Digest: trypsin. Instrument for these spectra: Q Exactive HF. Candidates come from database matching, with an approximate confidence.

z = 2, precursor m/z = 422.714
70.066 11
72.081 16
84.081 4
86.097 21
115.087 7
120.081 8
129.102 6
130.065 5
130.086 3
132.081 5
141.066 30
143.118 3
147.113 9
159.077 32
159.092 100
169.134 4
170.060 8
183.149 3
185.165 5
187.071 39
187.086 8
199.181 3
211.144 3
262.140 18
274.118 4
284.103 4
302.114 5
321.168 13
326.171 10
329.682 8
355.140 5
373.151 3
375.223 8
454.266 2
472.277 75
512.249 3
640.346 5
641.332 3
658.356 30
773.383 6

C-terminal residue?
Lysine [K].

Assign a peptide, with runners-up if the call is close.
ADWPLDK, 99%

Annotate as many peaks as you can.
y1 147.11
y2 262.14
y3 375.22
y4 472.28
y5 658.36
y5++ 329.68
y6 773.38
b2 187.07
b3 373.15
y1-H2O 129.10
y1-NH3 130.09
y4-H2O 454.27
y5-H2O 640.35
y5-NH3 641.33
y5-NH3++ 321.17
b3-H2O 355.14
a2 159.08
internal PL-CO 183.15
internal PL 211.14
internal DW-CO 274.12
internal DW 302.11
internal PLD 326.17
internal DWPL 512.25
Imm-P 70.07
Imm-K-NH3 84.08
Imm-L/I 86.10
Imm-W 159.09